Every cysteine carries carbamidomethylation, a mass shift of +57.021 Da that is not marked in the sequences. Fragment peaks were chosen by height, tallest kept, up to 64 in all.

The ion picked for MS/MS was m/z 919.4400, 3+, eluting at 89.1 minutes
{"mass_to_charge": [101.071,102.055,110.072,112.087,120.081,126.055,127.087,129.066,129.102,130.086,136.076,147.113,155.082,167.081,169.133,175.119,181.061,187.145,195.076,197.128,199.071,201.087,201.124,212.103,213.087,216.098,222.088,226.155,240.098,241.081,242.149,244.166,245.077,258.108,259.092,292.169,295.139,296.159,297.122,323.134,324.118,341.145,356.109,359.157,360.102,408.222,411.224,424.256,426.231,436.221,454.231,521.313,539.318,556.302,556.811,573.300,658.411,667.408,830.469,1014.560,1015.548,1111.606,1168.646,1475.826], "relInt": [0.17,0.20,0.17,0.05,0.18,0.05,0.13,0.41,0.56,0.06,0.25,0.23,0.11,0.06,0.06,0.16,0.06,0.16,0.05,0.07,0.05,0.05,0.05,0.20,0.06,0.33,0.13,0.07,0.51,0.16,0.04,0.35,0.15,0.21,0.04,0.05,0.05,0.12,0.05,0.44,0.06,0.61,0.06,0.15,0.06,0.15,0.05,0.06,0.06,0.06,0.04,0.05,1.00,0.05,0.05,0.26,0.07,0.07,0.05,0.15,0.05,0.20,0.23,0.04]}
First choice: EQTLQGAEEDEDLEGPPSYKPPTPK as its M+1 isotope
Estimated probability: 90%
Molecular formula: C119H183N29O46; Matched intensity: 69%; Protein's organism: Homo sapiens; Measured neutral mass: 2755.298 Da (M+1 peak); Residues the ladder does not order: E1-Q2, L4-E14, P17-S18, P21-T23
Fragment ions: 147.113 y1 +K | 244.166 y2 +P | 539.318 y5 +PPT | 667.408 y6 +K | 830.469 y7 +Y | 1014.560 y9 +PS | 1111.606 y10 +P | 556.302 y10++ | 1168.646 y11 +G | 258.108 b2 +EQ | 359.157 b3 +T | 129.102 y1-H2O | 130.086 y1-NH3 | 226.155 y2-H2O | 424.256 y4-H2O | 521.313 y5-H2O | 240.098 b2-H2O | 241.081 b2-NH3 | 341.145 b3-H2O | 454.231 b4-H2O | 102.055 a1 | 127.087 internal-GP-CO | 129.066 internal-GA | 155.082 internal-GP | 201.087 internal-AE | 242.149 internal-LQ | 245.077 internal-ED | 259.092 internal-EE | 296.159 internal-PPT | 360.102 internal-DED | 573.300 internal-PPSYK | 101.071 imm Q | 136.076 imm Y

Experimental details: The analysed material came from Homo sapiens. The sample: strain: HUVEC (primary human umbilical vein endothelial cells); material: endothelial cells; treatment: interleukin 1-beta; extract: cytoplasmic fraction; method: Q Exactive, data-dependent acquisition, label-free. The digest was prepared with trypsin. Fragmentation by HCD.